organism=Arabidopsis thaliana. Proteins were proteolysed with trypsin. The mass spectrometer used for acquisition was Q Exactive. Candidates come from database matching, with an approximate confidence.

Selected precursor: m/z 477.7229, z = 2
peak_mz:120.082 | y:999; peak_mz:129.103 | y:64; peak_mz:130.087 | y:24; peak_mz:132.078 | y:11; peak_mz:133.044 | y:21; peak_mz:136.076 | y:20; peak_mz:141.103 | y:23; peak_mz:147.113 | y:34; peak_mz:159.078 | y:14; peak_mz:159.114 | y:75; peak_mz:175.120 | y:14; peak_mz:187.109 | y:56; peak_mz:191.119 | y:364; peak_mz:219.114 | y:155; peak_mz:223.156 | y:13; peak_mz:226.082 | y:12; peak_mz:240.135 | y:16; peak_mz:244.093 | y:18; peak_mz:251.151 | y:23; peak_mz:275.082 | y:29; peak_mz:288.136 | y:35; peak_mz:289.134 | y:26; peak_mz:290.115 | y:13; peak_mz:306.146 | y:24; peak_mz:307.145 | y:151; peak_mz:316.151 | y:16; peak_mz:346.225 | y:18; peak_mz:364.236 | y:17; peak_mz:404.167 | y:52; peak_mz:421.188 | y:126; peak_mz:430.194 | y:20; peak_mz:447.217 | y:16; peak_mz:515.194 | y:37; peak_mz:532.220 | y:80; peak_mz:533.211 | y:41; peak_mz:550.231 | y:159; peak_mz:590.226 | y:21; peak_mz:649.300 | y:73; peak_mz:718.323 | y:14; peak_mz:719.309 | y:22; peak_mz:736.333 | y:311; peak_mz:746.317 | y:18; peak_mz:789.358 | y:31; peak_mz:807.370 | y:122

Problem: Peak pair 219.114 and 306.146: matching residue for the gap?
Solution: The two peaks differ by 87.032; this matches serine (S), residue mass 87.032.

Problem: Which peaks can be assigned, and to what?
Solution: y1 = 147.113, y2 = 307.145, y3 = 421.188, y4 = 550.231, y5 = 649.300, y6 = 736.333, y7 = 807.370, b2 = 219.114, b3 = 306.146, y1-H2O = 129.103, y1-NH3 = 130.087, y2-H2O = 289.134, y2-NH3 = 290.115, y4-H2O = 532.220, y5-H2O^2 = 316.151, y6-H2O = 718.323, y6-NH3 = 719.309, y7-H2O = 789.358, b3-H2O = 288.136, a2 = 191.119, internal AS = 159.078, internal SV-CO = 159.114, internal SV = 187.109, internal EN-H2O = 226.082, internal EN = 244.093, internal NC[Carbamidomethyl] = 275.082, internal SVEN = 430.194, immonium F = 120.082, immonium C(cam) = 133.044

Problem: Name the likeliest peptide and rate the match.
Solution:
#1 FASVENC[Carbamidomethyl]K	firm

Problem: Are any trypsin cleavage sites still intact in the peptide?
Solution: The peptide contains none.

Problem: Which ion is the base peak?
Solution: Ion immonium F is the peak at m/z 120.082: the immonium ion of phenylalanine.

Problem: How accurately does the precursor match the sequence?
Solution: Referenced to the computed m/z of 477.7211, the error is +3.7 ppm.